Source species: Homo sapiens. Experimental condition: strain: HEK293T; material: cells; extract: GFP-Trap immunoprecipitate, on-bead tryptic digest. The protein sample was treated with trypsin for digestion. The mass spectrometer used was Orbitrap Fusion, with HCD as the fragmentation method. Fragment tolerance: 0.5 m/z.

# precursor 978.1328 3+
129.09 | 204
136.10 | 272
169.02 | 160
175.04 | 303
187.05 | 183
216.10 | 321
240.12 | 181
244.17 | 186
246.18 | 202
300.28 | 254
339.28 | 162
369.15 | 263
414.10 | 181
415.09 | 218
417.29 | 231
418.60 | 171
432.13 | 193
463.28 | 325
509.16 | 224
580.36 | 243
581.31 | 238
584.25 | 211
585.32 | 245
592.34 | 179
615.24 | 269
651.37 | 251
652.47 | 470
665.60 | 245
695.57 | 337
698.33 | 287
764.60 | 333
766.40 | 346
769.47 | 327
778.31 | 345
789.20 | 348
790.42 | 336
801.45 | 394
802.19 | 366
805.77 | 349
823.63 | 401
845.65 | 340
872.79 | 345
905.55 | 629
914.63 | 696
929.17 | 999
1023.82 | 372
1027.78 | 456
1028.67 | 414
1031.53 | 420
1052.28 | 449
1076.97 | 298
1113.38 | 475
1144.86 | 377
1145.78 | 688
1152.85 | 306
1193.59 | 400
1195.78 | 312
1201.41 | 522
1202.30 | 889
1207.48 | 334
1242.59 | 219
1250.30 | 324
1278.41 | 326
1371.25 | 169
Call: SQYYSTVGGSHPHSEQ[+0.9840]YPDLLPLEAR (55%) or SQYYSTVGGSHPHSEQYPDLLPLEAR isolated at M+1 (40%)
Source protein: Dynamin-binding protein (DNMBP, Q6XZF7) | Location: 427-452
Identified fragments (first sequence):
- y1+, 175.04
- y2+, 246.18
- y5+, 585.32
- y6+, 698.33
- y13++, 766.40
- y21++, 1152.85
- b2+, 216.10
- b11++, 584.25
- y9+ or y18++, 1023.82
- immonium Y, 136.10